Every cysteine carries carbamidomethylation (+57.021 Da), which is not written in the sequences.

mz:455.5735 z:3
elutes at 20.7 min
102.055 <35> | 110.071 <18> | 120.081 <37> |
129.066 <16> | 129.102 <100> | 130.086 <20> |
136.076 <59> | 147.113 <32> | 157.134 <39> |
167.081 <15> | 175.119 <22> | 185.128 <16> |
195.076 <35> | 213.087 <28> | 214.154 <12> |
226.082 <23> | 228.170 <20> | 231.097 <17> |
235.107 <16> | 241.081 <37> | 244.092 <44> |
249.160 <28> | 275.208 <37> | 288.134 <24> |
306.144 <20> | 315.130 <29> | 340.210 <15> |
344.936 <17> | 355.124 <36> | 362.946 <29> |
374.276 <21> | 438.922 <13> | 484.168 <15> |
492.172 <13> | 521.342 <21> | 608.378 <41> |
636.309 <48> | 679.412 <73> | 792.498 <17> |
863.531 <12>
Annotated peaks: 147.113 y1; 275.208 y2; 374.276 y3; 521.342 y4; 608.378 y5; 679.412 y6; 340.210 y6(2+); 792.498 y7; 863.531 y8; 129.102 y1-H2O; 130.086 y1-NH3; 241.081 b2-H2O; 355.124 b3-H2O; 484.168 b4-H2O; 102.055 a1; 231.097 a2; 157.134 AI-CO internal; 185.128 AI internal; 226.082 EN-H2O internal; 228.170 VK internal; 235.107 SF internal; 244.092 EN internal; 288.134 ASF-H2O internal; 306.144 ASF internal; 315.130 NEA internal; 120.081 imm. F
Interpretation: EENEAIASFVKK (prob. 99%)
Mods: none
Elemental formula: C60H97N15O21
Calculated monoisotopic mass: 1363.6983 Da
Error: +0.2 ppm

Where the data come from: The analysed material came from Homo sapiens. Ion dissociation was performed by HCD.